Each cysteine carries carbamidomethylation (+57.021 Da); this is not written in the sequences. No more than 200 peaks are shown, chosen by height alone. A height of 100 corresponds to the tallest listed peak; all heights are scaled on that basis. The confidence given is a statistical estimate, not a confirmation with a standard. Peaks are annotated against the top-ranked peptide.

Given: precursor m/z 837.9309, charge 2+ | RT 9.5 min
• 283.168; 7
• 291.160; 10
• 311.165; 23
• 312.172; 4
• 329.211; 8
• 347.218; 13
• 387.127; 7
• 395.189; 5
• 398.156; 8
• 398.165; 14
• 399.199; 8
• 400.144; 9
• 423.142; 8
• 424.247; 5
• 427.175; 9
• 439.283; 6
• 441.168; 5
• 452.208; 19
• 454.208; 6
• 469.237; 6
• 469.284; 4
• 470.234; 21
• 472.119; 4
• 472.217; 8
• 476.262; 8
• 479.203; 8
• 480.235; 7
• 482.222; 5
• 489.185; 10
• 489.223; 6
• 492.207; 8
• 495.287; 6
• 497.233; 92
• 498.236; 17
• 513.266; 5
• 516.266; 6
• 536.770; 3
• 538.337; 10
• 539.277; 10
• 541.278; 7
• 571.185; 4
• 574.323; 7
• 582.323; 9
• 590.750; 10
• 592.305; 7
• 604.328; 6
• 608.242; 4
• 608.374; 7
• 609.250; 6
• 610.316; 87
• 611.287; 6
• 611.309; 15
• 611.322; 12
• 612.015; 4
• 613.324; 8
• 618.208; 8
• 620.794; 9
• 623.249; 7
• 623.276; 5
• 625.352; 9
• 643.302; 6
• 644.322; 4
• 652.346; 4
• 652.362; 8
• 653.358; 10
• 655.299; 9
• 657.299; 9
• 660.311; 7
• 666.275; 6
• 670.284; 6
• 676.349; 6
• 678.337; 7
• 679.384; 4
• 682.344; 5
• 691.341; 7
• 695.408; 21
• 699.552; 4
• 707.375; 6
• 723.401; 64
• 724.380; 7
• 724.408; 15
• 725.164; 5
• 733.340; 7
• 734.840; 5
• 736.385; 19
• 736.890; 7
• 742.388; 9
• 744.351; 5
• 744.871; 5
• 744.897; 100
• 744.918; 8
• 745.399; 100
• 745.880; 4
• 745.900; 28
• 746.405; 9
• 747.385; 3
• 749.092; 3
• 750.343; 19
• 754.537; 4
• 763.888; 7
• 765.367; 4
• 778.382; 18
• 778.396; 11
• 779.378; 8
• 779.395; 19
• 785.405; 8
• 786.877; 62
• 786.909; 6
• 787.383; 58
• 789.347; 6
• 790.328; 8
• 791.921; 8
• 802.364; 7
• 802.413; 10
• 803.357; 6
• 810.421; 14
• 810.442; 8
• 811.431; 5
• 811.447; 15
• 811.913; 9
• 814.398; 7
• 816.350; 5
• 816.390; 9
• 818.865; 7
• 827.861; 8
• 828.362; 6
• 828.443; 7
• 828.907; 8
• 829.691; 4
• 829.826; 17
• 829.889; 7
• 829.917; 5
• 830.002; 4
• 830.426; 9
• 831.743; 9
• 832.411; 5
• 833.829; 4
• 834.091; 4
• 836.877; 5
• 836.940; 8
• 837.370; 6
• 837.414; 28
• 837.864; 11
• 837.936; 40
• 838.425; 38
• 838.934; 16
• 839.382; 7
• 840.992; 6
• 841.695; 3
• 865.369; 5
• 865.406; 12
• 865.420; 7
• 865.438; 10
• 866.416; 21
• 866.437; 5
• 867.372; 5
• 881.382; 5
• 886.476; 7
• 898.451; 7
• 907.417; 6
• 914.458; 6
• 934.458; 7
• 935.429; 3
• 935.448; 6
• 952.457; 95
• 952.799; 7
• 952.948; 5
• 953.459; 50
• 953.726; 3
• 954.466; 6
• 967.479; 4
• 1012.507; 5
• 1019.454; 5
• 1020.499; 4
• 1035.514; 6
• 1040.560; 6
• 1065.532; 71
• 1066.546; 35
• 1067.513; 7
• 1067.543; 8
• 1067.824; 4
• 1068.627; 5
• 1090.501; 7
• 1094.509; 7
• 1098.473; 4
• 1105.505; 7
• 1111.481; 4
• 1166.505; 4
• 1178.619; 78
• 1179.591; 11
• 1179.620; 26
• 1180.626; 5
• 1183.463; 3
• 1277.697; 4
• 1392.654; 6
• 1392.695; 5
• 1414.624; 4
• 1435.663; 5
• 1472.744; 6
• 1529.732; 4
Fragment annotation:
476.262,y4
604.328,y5 +Q
778.396,y7 +SS
865.420,y8 +S
952.457,y9 +S
1065.532,y10 +L
1178.619,y11 +L
1277.697,y12 +V
744.897,y14 2+ +PN
802.413,y15 2+ +D
398.165,b4
497.233,b5 +V
610.316,b6 +L
723.401,b7 +L
810.442,b8 +S
329.211,y3-H2O
934.458,y9-H2O
935.429,y9-NH3
736.385,y14-NH3 2+
592.305,b6-H2O
967.479,b10-NH3
469.237,a5
582.323,a6
695.408,a7
498.236,b5 isotope
611.322,b6 isotope
724.408,b7 isotope
736.890,y14-NH3 2+ isotope
745.399,y14 2+ isotope
745.900,y14 2+ 2nd isotope
746.405,y14 2+ 3rd isotope
953.459,y9 isotope
954.466,y9 2nd isotope
1179.620,y11 isotope
1180.626,y11 2nd isotope
Possible peptides: {"ADPNVLLSSSSQEVTK": 0.99}
Cleavages seen: 10 of 15
Neutral mass: 1673.847 Da
Residues whose order the peaks leave open: P3-N4, E13-K16

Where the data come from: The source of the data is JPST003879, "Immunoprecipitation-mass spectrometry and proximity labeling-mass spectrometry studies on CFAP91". Sample origin: Mus musculus. Experimental condition: method: nanoLC-MS/MS, timsTOF Pro. For digestion, trypsin was used.